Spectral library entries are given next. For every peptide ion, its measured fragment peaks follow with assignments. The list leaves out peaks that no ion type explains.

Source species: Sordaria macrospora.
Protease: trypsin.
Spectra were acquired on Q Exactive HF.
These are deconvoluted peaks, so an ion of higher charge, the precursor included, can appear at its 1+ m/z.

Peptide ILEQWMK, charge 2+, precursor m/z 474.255
84.045	2	imm E-H2O
84.081	5	imm K-NH3
86.097	100	imm L/I
101.072	3	imm Q
102.056	2	imm E
104.054	2	imm M
129.103	7	y1-H2O
130.087	4	y1-NH3
147.113	10	y1
159.092	8	imm W
199.181	35	a2
215.140	2	int(LE-CO)
227.176	8	b2
240.098	3	int(EQ-H2O)
243.134	2	int(LE)
258.109	9	int(EQ)
278.154	7	y2
287.150	1	int(QW-CO)
290.132	1	int(WM-CO)
315.145	1	int(QW)
318.127	1	int(WM)
371.193	6	int(LEQ)
426.177	5	int(EQW-H2O)
444.188	6	int(EQW)
464.234	10	y3
557.274	2	int(LEQW)
574.281	2	y4-H2O
575.266	4	y4-NH3
592.292	5	y4
703.323	6	y5-H2O
721.336	23	y5
834.419	17	y6
Match probability: 99%